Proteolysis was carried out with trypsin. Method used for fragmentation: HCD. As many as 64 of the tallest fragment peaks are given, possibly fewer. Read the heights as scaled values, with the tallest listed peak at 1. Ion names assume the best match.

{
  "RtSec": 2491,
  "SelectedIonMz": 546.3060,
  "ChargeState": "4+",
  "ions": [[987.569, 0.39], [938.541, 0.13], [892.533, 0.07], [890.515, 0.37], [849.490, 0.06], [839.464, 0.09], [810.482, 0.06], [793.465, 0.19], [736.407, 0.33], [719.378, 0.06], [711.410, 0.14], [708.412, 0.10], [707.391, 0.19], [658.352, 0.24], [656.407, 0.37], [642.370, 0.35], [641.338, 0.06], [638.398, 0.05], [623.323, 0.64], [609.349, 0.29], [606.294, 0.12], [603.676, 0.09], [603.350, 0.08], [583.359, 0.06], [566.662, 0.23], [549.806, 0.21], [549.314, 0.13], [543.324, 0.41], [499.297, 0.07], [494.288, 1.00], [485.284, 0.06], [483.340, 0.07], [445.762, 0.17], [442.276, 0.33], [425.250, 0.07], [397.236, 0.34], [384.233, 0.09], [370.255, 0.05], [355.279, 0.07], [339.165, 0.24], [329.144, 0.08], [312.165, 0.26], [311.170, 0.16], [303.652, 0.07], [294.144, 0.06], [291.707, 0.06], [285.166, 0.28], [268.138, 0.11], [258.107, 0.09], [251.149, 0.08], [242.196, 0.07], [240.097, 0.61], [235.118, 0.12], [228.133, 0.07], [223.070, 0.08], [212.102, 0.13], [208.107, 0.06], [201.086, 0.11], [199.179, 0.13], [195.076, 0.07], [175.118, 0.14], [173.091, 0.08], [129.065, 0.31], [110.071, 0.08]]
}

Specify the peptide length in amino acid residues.
19 residues long.

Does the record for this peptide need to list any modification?
No, nothing to report.

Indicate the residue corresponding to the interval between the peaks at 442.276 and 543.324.
The gap amounts to 101.048; the matching residue is threonine (T) at residue mass 101.048.

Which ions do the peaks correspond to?
175.118: y1 | 442.276: y4 | 543.324: y5 | 656.407: y6 | 793.465: y7 | 397.236: y7^2 | 890.515: y8 | 445.762: y8^2 | 987.569: y9 | 494.288: y9^2 | 658.352: y12^2 | 849.490: y15^2 | 566.662: y15^3 | 609.349: y16^3 | 642.370: y17^3 | 258.107: b2 | 641.338: b5 | 938.541: b8 | 425.250: y4-17 | 638.398: y6-18 | 485.284: y9-18^2 | 549.314: y10-18^2 | 549.806: y10-17^2 | 240.097: b2-18 | 339.165: b3-18 | 623.323: b5-18 | 312.165: b5-18^2 | 736.407: b6-18 | 173.091: AE-28 internal | 201.086: AE internal | 228.133: QV internal | 235.118: PH internal | 251.149: HL internal | 285.166: QR internal | 329.144: AEQ internal | 384.233: VQR internal | 110.071: immonium H

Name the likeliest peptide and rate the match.
EQVQRLIAEQPPHLTPGIR
Confidence in the match: secure, 99%
Could also be: none in contention

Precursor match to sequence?
m/z (calc) = 546.3077; error = -3.2 ppm.